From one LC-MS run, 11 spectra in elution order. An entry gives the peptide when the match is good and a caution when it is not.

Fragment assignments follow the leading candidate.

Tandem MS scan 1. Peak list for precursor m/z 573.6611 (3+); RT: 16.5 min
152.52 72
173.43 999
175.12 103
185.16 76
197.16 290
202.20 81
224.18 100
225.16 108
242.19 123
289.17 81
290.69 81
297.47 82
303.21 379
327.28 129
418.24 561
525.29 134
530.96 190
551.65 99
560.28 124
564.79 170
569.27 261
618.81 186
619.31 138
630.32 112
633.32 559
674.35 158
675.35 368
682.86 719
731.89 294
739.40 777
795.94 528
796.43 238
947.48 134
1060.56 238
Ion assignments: y_2 = 303.21, y_3 = 418.24, y_5 = 630.32, y_9^2 = 564.79, y_10^2 = 633.32, y_11^2 = 682.86, y_12^2 = 739.40, y_13^2 = 795.94, y_13^3 = 530.96, b_2 = 242.19, y_11-NH3^2 = 674.35, b_2-H2O = 224.18, b_2-NH3 = 225.16, a_3 = 327.28
Plausible peptides:
1. KLIVHENVRPDN[Deamidated]RK (prob. 0.99)
PTMs: deamidation on N12
Residues whose order the peaks leave open: E6-R9, P10-D11, R13-K14

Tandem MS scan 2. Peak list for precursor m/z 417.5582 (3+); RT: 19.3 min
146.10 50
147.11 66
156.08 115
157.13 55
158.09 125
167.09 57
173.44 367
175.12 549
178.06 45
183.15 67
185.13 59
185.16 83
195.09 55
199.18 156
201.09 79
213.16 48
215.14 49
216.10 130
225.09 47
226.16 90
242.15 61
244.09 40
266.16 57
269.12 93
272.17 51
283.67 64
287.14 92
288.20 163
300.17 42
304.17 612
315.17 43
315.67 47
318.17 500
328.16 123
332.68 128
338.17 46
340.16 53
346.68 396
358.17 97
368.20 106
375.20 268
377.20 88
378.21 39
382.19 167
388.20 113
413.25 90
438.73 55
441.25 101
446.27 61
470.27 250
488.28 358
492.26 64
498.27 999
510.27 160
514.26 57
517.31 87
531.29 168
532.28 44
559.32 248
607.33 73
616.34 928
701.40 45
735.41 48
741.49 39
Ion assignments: y_1 = 175.12, y_3 = 375.20, y_4 = 488.28, y_5 = 559.32, y_6 = 616.34, y_7^2 = 377.20, b_2 = 328.16, b_3 = 441.25, b_4 = 498.27, b_5^2 = 318.17, b_6^2 = 346.68, b_7^2 = 382.19, b_8^2 = 438.73, y_1-NH3 = 158.09, y_2-NH3 = 287.14, y_3-NH3 = 358.17, y_4-H2O = 470.27, y_7-H2O^2 = 368.20, b_6-NH3^2 = 338.17, a_2 = 300.17, a_3 = 413.25, AL-CO internal = 157.13, GH-CO internal = 167.09, AL internal = 185.13, GH internal = 195.09, AE internal = 201.09, GAL internal = 242.15
Plausible peptides:
1. [Acetyl]-REIGHGALAER (prob. 0.85)
2. something unlisted (prob. 0.15)
PTMs: acetylation on the N-terminus
Residues whose order the peaks leave open: R1-E2, A9-E10

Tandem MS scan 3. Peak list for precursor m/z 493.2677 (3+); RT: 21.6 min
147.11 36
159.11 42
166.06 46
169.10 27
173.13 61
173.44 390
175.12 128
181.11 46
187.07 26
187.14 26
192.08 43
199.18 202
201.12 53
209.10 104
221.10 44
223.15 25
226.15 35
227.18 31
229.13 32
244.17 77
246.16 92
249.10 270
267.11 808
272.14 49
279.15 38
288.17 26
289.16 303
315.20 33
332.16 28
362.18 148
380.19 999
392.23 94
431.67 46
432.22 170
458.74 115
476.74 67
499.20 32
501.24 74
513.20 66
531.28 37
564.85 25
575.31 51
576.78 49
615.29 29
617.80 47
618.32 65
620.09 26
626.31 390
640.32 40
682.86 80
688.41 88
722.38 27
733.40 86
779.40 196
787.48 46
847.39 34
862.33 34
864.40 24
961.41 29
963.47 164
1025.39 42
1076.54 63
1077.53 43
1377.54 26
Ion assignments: y_1 = 175.12, y_2 = 289.16, y_4 = 501.24, y_9^2 = 576.78, y_10^2 = 626.31, y_11^2 = 682.86, b_2 = 227.18, b_6 = 722.38, y_2-NH3 = 272.14, y_5-NH3 = 640.32, y_10-NH3^2 = 617.80, a_2 = 199.18
Plausible peptides:
1. LIVH[Oxidation]ENVRPDNR (prob. 0.70)
2. something unlisted (prob. 0.30)

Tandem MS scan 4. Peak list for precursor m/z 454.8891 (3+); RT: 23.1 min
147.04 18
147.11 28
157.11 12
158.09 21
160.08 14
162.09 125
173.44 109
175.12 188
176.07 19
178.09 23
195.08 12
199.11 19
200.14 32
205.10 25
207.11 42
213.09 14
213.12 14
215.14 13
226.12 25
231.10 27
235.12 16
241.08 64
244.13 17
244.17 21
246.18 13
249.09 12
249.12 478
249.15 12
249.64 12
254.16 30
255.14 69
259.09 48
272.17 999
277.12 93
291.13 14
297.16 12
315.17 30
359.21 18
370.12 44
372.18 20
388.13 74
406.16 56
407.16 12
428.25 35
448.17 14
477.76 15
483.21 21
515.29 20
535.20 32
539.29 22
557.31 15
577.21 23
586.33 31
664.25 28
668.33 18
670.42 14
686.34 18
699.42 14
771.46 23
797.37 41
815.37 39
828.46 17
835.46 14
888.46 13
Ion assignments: y_1 = 175.12, y_2 = 272.17, y_5 = 586.33, y_6 = 699.42, y_7 = 828.46, b_2 = 277.12, b_3 = 406.16, b_4 = 535.20, b_5 = 664.25, y_1-H2O = 157.11, y_1-NH3 = 158.09, y_2-H2O = 254.16, y_2-NH3 = 255.14, y_4-NH3^2 = 249.64, a_2 = 249.12, AK internal = 200.14, DP internal = 213.09, EE-CO internal = 231.10, EE-H2O internal = 241.08, KD internal = 244.13, EE internal = 259.09, AKD internal = 315.17, EEE-H2O internal = 370.12, EEL internal = 372.18, EEE internal = 388.13, LAKD internal = 428.25
Plausible peptides:
1. [Delta:H(2)C(2)]-SYEEELAKDPR (prob. 0.90)
PTMs: an acetaldehyde adduct on the N-terminus
Residues whose order the peaks leave open: S1-Y2, A7-D9

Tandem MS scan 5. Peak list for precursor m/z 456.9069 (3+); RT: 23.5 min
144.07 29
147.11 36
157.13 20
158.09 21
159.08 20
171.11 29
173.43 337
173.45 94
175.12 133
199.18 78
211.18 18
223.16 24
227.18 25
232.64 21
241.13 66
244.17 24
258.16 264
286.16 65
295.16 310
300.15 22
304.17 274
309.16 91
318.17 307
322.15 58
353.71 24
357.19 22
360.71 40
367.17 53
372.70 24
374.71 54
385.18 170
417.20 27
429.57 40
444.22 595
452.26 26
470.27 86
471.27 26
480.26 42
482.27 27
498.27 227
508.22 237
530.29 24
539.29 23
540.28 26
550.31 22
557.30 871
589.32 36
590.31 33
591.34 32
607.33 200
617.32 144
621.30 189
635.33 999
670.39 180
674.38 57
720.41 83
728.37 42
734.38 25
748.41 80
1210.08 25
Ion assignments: y_1 = 175.12, y_2 = 322.15, y_4 = 508.22, y_5 = 621.30, y_6 = 734.38, b_3 = 385.18, b_4 = 498.27, b_5 = 635.33, b_5^2 = 318.17, b_6 = 748.41, b_6^2 = 374.71, y_1-NH3 = 158.09, y_2-CH4SO = 258.16, y_4-CH4SO = 444.22, y_5-CH4SO = 557.30, y_6-CH4SO = 670.39, b_3-H2O = 367.17, b_4-H2O = 480.26, b_5-H2O = 617.32, b_5-H2O^2 = 309.16, a_1 = 144.07, a_3 = 357.19, a_4 = 470.27, a_5 = 607.33, a_6 = 720.41, LG internal = 171.11, IL-CO internal = 199.18, IL internal = 227.18, LGE internal = 300.15
Plausible peptides:
1. [Acetyl]-EGRIHILGEM[Oxidation]R (prob. 0.80)
2. something unlisted (prob. 0.20)

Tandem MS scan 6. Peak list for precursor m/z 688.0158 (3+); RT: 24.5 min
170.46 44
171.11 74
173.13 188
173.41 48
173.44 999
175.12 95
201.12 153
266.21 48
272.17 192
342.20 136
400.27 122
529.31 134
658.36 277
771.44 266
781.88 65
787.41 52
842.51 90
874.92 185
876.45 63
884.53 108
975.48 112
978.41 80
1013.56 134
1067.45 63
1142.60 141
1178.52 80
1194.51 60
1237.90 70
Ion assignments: y_1 = 175.12, y_2 = 272.17, y_3 = 400.27, y_4 = 529.31, y_5 = 658.36, y_6 = 771.44, y_7 = 884.53, y_8 = 1013.56, y_9 = 1142.60, y_12^2 = 781.88, y_14^2 = 874.92, b_2 = 201.12, b_10 = 1178.52, a_2 = 173.13, LG internal = 171.11
Plausible peptides:
1. LSLGEEM[Dioxidation]KEEIIEEKPR (prob. 0.80)
2. something unlisted (prob. 0.20)

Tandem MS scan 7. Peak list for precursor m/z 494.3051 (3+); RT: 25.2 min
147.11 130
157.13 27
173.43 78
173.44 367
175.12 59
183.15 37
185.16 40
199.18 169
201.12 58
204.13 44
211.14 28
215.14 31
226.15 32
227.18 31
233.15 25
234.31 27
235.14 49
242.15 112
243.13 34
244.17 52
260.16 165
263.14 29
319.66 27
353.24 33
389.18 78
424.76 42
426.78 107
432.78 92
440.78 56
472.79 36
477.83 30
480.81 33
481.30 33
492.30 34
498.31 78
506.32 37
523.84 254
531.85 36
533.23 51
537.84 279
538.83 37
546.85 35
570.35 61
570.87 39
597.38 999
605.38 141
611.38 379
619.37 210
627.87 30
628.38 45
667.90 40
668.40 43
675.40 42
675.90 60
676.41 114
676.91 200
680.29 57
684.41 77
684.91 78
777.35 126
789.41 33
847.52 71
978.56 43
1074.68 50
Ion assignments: y_1 = 147.11, y_2 = 260.16, y_8^2 = 492.30, y_9^2 = 570.35, y_10^2 = 627.87, y_11^2 = 684.41, b_2 = 227.18, b_4 = 498.31, b_7^2 = 432.78, b_8^2 = 481.30, b_9 = 1074.68, b_9^2 = 537.84, b_10^2 = 611.38, b_11^2 = 667.90, y_2-H2O = 242.15, y_2-NH3 = 243.13, y_11-H2O^2 = 675.40, y_11-NH3^2 = 675.90, b_7-NH3 = 847.52, b_8-NH3^2 = 472.79, a_2 = 199.18, b_11^2+i = 668.40, y_11^2+i = 684.91
Plausible peptides:
1. LIDRPIRPLFP[Oxidation]K (prob. 0.75)
2. something unlisted (prob. 0.25)

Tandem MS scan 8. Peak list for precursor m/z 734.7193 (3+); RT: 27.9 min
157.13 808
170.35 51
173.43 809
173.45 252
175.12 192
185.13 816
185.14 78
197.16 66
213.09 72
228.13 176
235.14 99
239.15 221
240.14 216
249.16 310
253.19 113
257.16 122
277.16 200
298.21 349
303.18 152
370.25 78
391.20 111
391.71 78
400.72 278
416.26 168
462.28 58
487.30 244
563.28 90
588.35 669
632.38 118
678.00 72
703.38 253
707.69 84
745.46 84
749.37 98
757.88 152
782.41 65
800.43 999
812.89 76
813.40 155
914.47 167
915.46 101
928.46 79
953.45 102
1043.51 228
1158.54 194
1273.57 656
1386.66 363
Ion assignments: y_1 = 175.12, y_2 = 303.18, y_3 = 416.26, y_4 = 487.30, y_5 = 588.35, y_6 = 703.38, y_7 = 800.43, y_7^2 = 400.72, y_8 = 914.47, y_9 = 1043.51, y_10 = 1158.54, y_11 = 1273.57, y_12 = 1386.66, y_13^2 = 757.88, b_2 = 185.13, b_3 = 298.21, y_7-H2O^2 = 391.71, y_13-NH3^2 = 749.37, y_14-NH3^2 = 813.40, a_2 = 157.13, PD internal = 213.09, VQ internal = 228.13, LY-CO internal = 249.16, QK internal = 257.16, LY internal = 277.16, QKI internal = 370.25, YVQ internal = 391.20
Plausible peptides:
1. ALLYVQKIN[Deamidated]DENPDTAIQR (prob. 0.98)
PTMs: deamidation on N9
Residues whose order the peaks leave open: A1-L2, Y4-Q6

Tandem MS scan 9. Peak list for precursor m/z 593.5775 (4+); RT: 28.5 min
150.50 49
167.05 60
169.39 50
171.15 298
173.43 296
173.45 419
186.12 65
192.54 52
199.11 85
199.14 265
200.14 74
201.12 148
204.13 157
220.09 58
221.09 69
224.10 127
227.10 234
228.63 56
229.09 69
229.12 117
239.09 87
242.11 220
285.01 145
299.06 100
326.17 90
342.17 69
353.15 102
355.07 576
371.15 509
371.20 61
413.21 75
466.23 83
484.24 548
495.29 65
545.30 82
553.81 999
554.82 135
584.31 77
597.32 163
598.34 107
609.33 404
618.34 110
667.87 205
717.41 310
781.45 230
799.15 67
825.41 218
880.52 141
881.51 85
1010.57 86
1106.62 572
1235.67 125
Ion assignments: y_2 = 204.13, y_4 = 495.29, y_7 = 781.45, y_8 = 880.52, y_10 = 1106.62, y_10^2 = 553.81, y_11 = 1235.67, y_11^2 = 618.34, y_12^2 = 667.87, y_13^2 = 717.41, b_2 = 242.11, b_3 = 371.15, b_4 = 484.24, b_5 = 597.32, b_7 = 825.41, y_2-H2O = 186.12, y_10-NH3^2 = 545.30, y_11-H2O^2 = 609.33, b_2-H2O = 224.10, b_3-H2O = 353.15, b_4-H2O = 466.23, VV-CO internal = 171.15, EP-CO internal = 199.11, VV internal = 199.14, VE-CO internal = 201.12, EP internal = 227.10, NN internal = 229.09, VE internal = 229.12, VEP internal = 326.17, INN internal = 342.17
Plausible peptides:
1. [Acetyl]-AQELINNIVVEPEVGKTYKGK (prob. 0.90)
PTMs: acetylation on the N-terminus
Residues whose order the peaks leave open: A1-Q2, P12-E13, G15-T17, Y18-K19, G20-K21

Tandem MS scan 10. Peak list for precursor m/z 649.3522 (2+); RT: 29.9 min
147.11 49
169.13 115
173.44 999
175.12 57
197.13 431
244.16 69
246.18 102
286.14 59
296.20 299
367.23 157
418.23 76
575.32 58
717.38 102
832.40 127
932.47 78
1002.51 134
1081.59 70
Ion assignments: y_1 = 147.11, y_2 = 246.18, y_4 = 418.23, y_7 = 717.38, y_8 = 832.40, y_10 = 1002.51, b_2 = 197.13, b_3 = 296.20, b_4 = 367.23, a_2 = 169.13, AVD internal = 286.14
Plausible peptides:
1. [Delta:H(2)C(2)]-LGVAVDGIEGDVK (prob. 0.90)
PTMs: an acetaldehyde adduct on the N-terminus
Residues whose order the peaks leave open: L1-G2, G7-E9, G10-D11

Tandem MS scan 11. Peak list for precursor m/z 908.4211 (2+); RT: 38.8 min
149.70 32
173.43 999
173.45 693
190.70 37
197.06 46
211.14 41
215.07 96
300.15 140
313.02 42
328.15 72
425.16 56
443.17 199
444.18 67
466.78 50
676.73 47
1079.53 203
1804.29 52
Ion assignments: y_9 = 1079.53, b_2 = 215.07, b_3 = 328.15, b_4 = 443.17, b_2-H2O = 197.06, b_4-H2O = 425.16, a_3 = 300.15
Plausible peptides:
1. [Acetyl]-DGIDFFPLSVDYEEK (prob. 0.35)
2. something unlisted (prob. 0.65)

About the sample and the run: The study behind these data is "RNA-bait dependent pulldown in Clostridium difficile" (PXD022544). Source species: Clostridioides difficile 630. RNA-binding proteins of Clostridium difficile strain 630 were captured from cell lysate with biotinylated bait RNAs on streptavidin beads and identified by mass spectrometry. Sample conditions: strain: 630; material: cell lysate; extract: RNA-bait pull-down eluate (streptavidin beads). Digest: trypsin. Acquisition: HCD on Orbitrap Fusion.